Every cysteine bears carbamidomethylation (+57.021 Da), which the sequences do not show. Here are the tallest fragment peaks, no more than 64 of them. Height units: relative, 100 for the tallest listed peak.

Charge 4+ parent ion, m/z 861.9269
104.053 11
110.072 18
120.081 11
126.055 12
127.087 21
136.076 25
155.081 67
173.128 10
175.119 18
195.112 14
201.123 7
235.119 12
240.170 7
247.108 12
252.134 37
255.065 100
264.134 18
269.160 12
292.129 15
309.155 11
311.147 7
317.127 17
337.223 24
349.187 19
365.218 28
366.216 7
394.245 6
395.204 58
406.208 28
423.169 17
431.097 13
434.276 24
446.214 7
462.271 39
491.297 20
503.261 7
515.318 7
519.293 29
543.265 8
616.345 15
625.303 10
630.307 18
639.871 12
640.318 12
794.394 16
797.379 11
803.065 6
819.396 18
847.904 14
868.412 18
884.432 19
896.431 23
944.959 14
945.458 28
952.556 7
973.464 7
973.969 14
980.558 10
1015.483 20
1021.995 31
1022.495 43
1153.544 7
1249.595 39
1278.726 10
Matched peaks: 175.119 -> y1 | 395.204 -> y3 | 797.379 -> y7 | 868.412 -> y8 | 1015.483 -> y9 | 1249.595 -> y11 | 625.303 -> y11²⁺ | 819.396 -> y15²⁺ | 847.904 -> y16²⁺ | 896.431 -> y17²⁺ | 944.959 -> y18²⁺ | 630.307 -> y18³⁺ | 973.464 -> y19²⁺ | 1021.995 -> y20²⁺ | 803.065 -> y24³⁺ | 292.129 -> b2 | 423.169 -> b3 | 884.432 -> b8 | 247.108 -> y4-NH3²⁺ | 264.134 -> a2 | 252.134 -> int. PPG | 309.155 -> int. GPPG | 349.187 -> int. PPPG | 365.218 -> int. PPGL | 406.208 -> int. PGPPG | 462.271 -> int. PPPGL | 503.261 -> int. PGPPGP | 519.293 -> int. PPGLPG | 543.265 -> int. PGPPGH | 104.053 -> imm(M) | 110.072 -> imm(H) | 120.081 -> imm(F) | 136.076 -> imm(Y) | 945.458 -> y18²⁺ 13C | 973.969 -> y19²⁺ 13C | 1022.495 -> y20²⁺ 13C
Proposed peptides:
#1 QYMPPPGLPGPPGLPGPPGPPGHPHFASSIDYGR, 0.90
Mods: none
Monoisotopic mass: 3443.6874 Da
Precursor error: -2.6 ppm
Bond coverage: 16 of 33
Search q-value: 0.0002
Protein's organism: Rattus norvegicus
Stretches of unproven order: Q1-Y2, P4-L8, P9-G10, P11-L14, P20-H23, P24-H25, S28-D31, Y32-G33

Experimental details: Taxon: Rattus norvegicus. Sample conditions: method: nanoLC-MS/MS, data-dependent acquisition, label-free. The digestion used trypsin.